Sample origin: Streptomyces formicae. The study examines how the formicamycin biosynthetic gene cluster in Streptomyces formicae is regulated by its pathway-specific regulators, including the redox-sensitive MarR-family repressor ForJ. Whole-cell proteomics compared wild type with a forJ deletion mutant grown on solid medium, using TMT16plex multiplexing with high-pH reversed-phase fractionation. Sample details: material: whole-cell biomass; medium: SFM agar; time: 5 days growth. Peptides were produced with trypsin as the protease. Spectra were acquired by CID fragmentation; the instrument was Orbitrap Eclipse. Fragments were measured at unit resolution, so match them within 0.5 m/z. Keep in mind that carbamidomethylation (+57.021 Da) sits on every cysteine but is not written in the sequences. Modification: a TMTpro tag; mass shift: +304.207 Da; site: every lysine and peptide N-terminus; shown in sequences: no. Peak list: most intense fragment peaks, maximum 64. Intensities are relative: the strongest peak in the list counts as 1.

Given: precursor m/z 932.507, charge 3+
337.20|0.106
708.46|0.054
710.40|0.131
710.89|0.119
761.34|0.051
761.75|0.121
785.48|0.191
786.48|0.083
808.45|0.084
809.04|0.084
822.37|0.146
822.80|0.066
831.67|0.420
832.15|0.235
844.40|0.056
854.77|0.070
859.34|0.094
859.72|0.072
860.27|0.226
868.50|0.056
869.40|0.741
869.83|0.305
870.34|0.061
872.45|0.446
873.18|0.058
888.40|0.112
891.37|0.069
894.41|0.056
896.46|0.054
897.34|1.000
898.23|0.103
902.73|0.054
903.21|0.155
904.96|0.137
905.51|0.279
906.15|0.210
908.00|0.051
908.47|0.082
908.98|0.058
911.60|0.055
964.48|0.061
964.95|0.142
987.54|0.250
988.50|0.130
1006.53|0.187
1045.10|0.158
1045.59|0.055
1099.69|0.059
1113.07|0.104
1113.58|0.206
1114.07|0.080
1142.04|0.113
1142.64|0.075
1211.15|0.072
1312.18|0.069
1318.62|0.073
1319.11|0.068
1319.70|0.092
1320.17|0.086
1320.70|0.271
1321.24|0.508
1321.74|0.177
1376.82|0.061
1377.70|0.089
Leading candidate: AFFDSDKPVAQICHGPLLTA [secure, 99%]
Mods: only the fixed ones
Theoretical neutral mass: 2794.4973 Da
Intensity explained: 40%
Cleavages seen: 13 of 19
Taxon: Streptomyces formicae
Measured neutral mass: 2794.499 Da
Order not shown by the fragments: A1-D4, P8-V9, A10-Q11, P16-L17
Marked peaks: y7 = 708.46; b7 2+ = 710.40; b15 3+ = 761.75; b4 = 785.48; b4 iso1 = 786.48; b9 2+ = 808.45; b17 3+ = 831.67; y8 = 868.50; b18 3+ = 869.40; b5 = 872.45; b19 3+ = 903.21; y14 2+ = 905.51; b11 2+ = 908.47; b12 2+ = 964.95; b6 = 987.54; b6 iso1 = 988.50; y16 2+ = 1006.53; b14 2+ = 1113.58; b15 2+ = 1142.04; y13 = 1376.82